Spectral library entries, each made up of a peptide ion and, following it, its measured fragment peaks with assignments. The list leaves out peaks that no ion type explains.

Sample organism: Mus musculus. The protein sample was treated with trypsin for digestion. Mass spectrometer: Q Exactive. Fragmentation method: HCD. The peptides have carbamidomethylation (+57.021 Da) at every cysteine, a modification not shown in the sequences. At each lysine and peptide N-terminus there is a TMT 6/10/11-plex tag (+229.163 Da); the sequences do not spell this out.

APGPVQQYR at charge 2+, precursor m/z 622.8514
101.071 0.12 (immonium Q); 112.087 0.07 (immonium R-17); 136.076 0.13 (immonium Y); 158.092 0.11 (y1-17); 175.119 0.27 (y1); 230.170 1.00 (cleaved tag); 273.212 0.50 (a1); 301.207 0.51 (b1); 321.155 0.06 (y2-17); 338.182 0.04 (y2);
351.202 0.07 (PGPV internal); 455.281 0.18 (b3); 472.751 0.07 (y8^2); 479.260 0.07 (PGPVQ internal); 594.299 0.06 (y4); 607.320 0.05 (PGPVQQ internal); 651.403 0.12 (b5); 779.459 0.07 (b6); 790.418 0.07 (y6); 847.440 0.11 (y7);
927.468 0.14 (y8-17); 944.494 0.72 (y8)
Match probability: 99%

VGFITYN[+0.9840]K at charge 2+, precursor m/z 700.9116
120.081 0.11 (immonium F); 136.075 0.12 (immonium Y); 230.170 1.00 (cleaved tag); 301.243 0.27 (a1); 329.238 0.23 (b1); 376.275 0.58 (y1); 386.260 0.16 (b2); 491.302 0.17 (y2); 505.334 0.09 (a3); 533.328 0.19 (b3);
618.416 0.06 (a4); 646.411 0.08 (b4); 654.364 0.07 (y3); 747.460 0.08 (b5); 755.411 0.08 (y4); 868.495 0.03 (y5); 1025.547 0.11 (b7); 1072.587 0.04 (y7)
Match probability: 99%